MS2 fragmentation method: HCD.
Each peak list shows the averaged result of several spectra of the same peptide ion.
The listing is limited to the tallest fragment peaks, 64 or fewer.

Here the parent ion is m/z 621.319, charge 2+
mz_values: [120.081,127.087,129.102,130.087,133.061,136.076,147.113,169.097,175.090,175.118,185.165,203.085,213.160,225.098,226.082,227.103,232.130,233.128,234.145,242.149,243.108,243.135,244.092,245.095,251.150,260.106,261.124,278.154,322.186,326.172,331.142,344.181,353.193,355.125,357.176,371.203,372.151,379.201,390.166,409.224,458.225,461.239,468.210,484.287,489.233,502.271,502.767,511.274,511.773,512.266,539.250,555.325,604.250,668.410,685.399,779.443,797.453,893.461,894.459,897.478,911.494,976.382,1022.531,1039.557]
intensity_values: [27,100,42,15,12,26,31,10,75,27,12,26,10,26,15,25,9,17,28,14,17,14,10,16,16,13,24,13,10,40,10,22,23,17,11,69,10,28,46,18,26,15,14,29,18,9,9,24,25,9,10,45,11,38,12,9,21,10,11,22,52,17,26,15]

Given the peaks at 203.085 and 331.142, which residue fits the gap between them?
They sit 128.057 apart, and that matches glutamine (Q) (residue mass 128.059).

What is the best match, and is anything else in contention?
AMQNELALHSK
Est. probability: 0.99
Competing matches: -

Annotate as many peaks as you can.
129.102 [y(1)-18], 130.087 [y(1)-17], 147.113 [y(1)], 175.090 [a(2)], 203.085 [b(2)], 225.098 [int(HS)], 226.082 [int(NE-18)], 234.145 [y(2)], 243.108 [int(QN)], 243.135 [int(EL)], 244.092 [int(NE)], 251.150 [int(LH)], 260.106 [int(MQ)], 322.186 [int(ALH)], 331.142 [b(3)], 353.193 [y(3)-18], 357.176 [int(NEL)], 371.203 [y(3)], 372.151 [int(QNE)], 409.224 [int(ALHS)], 484.287 [y(4)], 511.274 [y(9)-18(2+)], 511.773 [y(9)-18(2+) 13C], 512.266 [y(9)-18(2+) 13C2], 555.325 [y(5)], 668.410 [y(6)], 779.443 [y(7)-18], 797.453 [y(7)], 894.459 [y(8)-17], 911.494 [y(8)], 1022.531 [y(9)-17], 1039.557 [y(9)]

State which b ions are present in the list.
b2 and b3.

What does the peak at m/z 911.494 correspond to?
m/z 911.494: y(8), the last 8 residues (NELALHSK), charge 1+.

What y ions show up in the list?
y1, y2, y3, y4, y5, y6, y7, y8 and y9.

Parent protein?
L-serine dehydratase 1 (sdaA, P16095), residues 192 to 202.